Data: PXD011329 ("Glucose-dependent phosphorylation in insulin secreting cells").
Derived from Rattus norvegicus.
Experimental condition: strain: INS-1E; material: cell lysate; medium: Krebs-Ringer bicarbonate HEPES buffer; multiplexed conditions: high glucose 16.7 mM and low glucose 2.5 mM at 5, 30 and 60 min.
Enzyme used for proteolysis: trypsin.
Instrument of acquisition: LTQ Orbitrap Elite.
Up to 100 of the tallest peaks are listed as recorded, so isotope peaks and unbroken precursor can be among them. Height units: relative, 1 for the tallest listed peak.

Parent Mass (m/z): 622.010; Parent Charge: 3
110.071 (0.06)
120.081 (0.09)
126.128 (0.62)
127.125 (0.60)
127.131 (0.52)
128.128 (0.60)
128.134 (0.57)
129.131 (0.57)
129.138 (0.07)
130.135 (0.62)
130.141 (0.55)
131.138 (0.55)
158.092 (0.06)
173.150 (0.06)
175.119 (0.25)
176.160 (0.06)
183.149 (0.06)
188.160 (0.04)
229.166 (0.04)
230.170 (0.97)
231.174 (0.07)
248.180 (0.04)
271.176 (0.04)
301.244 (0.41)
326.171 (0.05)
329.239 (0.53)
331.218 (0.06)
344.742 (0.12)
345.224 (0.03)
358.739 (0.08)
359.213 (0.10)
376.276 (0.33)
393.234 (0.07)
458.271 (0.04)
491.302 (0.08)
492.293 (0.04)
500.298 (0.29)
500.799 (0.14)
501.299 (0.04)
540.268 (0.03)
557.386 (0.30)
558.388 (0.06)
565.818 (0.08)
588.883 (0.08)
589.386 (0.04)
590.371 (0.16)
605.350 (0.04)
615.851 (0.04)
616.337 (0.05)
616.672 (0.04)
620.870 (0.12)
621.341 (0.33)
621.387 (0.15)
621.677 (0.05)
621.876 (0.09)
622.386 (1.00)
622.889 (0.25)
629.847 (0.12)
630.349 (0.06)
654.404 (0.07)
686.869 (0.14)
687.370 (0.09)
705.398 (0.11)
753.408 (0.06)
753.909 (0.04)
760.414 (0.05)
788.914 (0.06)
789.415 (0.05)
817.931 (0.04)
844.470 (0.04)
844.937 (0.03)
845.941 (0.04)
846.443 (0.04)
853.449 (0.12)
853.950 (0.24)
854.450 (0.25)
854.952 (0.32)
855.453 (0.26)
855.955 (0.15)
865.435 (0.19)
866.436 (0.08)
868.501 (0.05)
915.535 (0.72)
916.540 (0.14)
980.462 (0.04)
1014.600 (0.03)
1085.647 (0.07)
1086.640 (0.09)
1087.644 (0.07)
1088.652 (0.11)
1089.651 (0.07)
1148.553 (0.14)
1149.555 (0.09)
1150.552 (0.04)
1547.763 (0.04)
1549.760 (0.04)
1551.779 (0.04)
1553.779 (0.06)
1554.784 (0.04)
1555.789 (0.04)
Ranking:
* (+229.16)-EK(+229.16)PADMQNFGLR: very high, 99%
PTMs: a TMT 6/10/11-plex tag on the N-terminus and a TMT 6/10/11-plex tag on K2 | Molecular formula: C76[13C]8H136N20[15N]2O23S | Monoisotopic mass: 1863.0078 Da | Share of listed intensity explained: 52% | Backbone bonds with an ion: 10 of 11 | Measured neutral mass: 1863.008 Da
Fragment annotation:
- Imm-F, 120.08
- reporter ion, 126.13
- reporter ion, 127.13
- reporter ion, 127.13
- reporter ion, 128.13
- reporter ion, 128.13
- reporter ion, 129.13
- reporter ion, 129.14
- reporter ion, 130.14
- reporter ion, 130.14
- reporter ion, 131.14
- y1-NH3, 158.09
- y1, 175.12
- tag ion, 230.17
- tag ion+i, 231.17
- y2-NH3, 271.18
- a1, 331.22
- y3, 345.22
- b2²⁺, 358.74
- b1, 359.21
- y4, 492.29
- b5²⁺, 500.30
- b5²⁺+i, 500.80
- b5²⁺+2i, 501.30
- b6²⁺, 565.82
- prec-NH3³⁺, 616.34
- prec-NH3³⁺+i, 616.67
- b7²⁺, 629.85
- b7²⁺+i, 630.35
- b8²⁺, 686.87
- b8²⁺+i, 687.37
- y11²⁺, 753.41
- y11²⁺+i, 753.91
- b10²⁺, 788.91
- b10²⁺+i, 789.42
- y7, 865.44
- y7+i, 866.44
- y8, 980.46
- y10, 1148.55
- y10+i, 1149.56
- y10+2i, 1150.55